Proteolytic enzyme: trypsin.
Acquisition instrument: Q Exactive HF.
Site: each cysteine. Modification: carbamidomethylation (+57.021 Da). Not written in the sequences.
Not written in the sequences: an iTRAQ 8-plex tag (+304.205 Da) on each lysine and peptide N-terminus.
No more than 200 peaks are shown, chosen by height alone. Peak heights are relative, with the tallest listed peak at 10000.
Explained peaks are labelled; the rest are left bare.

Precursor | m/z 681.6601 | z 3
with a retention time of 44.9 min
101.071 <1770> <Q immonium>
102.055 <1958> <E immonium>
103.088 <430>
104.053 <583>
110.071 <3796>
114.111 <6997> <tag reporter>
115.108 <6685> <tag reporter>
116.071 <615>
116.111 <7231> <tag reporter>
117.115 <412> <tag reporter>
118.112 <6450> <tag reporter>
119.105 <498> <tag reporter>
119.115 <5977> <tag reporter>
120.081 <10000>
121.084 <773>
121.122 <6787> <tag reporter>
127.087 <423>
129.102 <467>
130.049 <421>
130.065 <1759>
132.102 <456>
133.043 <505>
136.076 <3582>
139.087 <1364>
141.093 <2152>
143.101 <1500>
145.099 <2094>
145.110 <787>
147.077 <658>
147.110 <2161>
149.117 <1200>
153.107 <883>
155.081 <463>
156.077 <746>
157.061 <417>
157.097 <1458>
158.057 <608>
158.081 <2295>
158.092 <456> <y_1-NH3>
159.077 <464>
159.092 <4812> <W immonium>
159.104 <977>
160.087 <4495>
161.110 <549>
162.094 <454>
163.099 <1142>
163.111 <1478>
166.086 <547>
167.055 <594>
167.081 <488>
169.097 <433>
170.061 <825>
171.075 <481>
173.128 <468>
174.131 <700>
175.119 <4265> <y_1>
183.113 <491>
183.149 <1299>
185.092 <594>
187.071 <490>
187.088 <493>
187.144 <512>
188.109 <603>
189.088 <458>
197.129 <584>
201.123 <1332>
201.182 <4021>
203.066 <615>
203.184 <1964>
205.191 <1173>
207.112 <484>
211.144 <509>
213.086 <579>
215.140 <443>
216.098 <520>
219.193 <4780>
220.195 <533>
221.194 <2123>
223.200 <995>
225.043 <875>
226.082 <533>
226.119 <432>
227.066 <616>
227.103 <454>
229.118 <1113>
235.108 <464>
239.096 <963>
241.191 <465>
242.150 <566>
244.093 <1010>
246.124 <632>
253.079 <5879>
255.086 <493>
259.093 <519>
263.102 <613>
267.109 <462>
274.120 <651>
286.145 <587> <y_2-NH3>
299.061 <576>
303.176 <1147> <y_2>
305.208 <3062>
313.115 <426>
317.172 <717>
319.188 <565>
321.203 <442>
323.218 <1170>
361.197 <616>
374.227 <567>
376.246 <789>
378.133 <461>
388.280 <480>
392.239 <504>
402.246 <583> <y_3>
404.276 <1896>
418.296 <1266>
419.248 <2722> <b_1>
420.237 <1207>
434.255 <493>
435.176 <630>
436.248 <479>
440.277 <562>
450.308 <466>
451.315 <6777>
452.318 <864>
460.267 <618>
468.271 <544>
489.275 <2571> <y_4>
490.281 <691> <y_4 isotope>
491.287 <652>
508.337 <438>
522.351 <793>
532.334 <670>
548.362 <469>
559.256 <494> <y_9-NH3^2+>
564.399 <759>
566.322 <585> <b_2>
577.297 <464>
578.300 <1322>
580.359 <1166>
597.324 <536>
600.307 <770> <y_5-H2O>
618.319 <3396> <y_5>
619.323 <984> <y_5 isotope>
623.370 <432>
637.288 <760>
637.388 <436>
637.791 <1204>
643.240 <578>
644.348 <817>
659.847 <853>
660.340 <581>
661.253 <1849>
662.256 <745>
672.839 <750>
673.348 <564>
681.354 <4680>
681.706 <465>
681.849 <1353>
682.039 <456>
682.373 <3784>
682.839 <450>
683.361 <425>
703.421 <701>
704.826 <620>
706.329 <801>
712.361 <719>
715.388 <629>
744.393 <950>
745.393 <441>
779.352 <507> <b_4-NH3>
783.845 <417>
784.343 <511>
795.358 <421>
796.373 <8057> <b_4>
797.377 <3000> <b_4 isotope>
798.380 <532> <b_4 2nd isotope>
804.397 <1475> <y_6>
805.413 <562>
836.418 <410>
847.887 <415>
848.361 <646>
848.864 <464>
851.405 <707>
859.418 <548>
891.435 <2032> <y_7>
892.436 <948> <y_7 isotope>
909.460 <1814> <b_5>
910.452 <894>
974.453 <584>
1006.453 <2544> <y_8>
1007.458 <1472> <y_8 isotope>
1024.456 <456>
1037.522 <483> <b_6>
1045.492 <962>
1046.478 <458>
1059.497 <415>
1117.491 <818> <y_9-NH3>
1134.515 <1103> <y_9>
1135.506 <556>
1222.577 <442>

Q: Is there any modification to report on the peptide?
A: No, nothing to report.

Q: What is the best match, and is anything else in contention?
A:
1. NFDDIQDSWESVQR 99%